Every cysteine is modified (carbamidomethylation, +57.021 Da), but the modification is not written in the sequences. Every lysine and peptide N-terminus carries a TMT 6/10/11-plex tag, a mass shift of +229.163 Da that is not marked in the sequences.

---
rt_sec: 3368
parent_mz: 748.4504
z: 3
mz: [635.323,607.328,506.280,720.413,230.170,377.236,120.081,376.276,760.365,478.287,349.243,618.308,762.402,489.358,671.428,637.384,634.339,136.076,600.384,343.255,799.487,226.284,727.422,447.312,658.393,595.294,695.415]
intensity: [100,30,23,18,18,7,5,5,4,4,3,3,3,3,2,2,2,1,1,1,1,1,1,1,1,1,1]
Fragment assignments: y(1) at 376.28; y(2) at 489.36; b(4) at 600.38; b(5) at 671.43; b(6) at 799.49; tag ion at 230.17
Top hit: GISLAQQESVSLAQIIK (strong, 90%)
PTMs: only the fixed ones; Calculated mass: 2242.3302 Da; Mass error: -0.4 ppm; Share of listed intensity explained: 12%; Bonds covered: 5 of 16; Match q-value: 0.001; Species: Homo sapiens; Precursor neutral mass: 2242.329 Da; Residues whose order the peaks leave open: G1-L4, Q7-I15

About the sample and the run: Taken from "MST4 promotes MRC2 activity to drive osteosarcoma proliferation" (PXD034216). Species sampled: Homo sapiens. Digest: trypsin. Setup: Orbitrap Fusion, HCD.